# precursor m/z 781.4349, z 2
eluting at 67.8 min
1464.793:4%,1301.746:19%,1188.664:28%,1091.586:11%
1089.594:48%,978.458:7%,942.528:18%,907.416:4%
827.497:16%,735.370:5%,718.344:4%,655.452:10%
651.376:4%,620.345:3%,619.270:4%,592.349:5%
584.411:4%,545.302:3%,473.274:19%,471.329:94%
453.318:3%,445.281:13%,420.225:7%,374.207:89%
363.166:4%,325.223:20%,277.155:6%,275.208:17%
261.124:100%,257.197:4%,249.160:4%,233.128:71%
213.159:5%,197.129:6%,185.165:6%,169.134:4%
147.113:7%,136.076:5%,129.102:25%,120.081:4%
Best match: PYLVFDGDAIPVKK
Chance of being right: 0.99
PTMs: none; Elemental formula: C75H116N16O20; Bonds covered: 10 of 13; Species: Saccharomyces cerevisiae; Observed mass: 1560.855 Da; Termini: one end was not made by the enzyme; Residues the ladder does not order: P1-Y2, G7-D8, P11-V12
Identified fragments:
1464.793:4% <none>,1301.746:19% <y12>,1188.664:28% <y11>,1091.586:11% <none>
1089.594:48% <y10>,978.458:7% <b9>,942.528:18% <y9>,907.416:4% <b8>
827.497:16% <y8>,735.370:5% <b6>,718.344:4% <none>,655.452:10% <y6>
651.376:4% <y12^2>,620.345:3% <b5>,619.270:4% <none>,592.349:5% <a5>
584.411:4% <y5>,545.302:3% <y10^2>,473.274:19% <b4>,471.329:94% <y4>
453.318:3% <y4-H2O>,445.281:13% <a4>,420.225:7% <none>,374.207:89% <b3>
363.166:4% <none>,325.223:20% <internal PVK>,277.155:6% <internal YL>,275.208:17% <y2>
261.124:100% <b2>,257.197:4% <y2-H2O>,249.160:4% <internal YL-CO>,233.128:71% <a2>
213.159:5% <internal LV>,197.129:6% <internal PV>,185.165:6% <internal LV-CO>,169.134:4% <internal PV-CO>
147.113:7% <y1>,136.076:5% <imm(Y)>,129.102:25% <y1-H2O>,120.081:4% <imm(F)>

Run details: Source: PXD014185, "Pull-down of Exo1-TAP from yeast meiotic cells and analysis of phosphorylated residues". This sample is of Saccharomyces cerevisiae origin. Sample conditions: strain: VBD2070; material: meiotic cells; genotype: ndt80 deletion, Exo1-TAP, inducible CDC5; treatment: CDC5 induction; time: 8 h 15 min in meiosis (1 h 15 min after CDC5 induction); medium: sporulation medium; extract: Exo1-TAP pull-down, excised gel band. Enzymatic digestion was performed using trypsin. Fragment spectra were generated by HCD and measured on Q Exactive HF-X.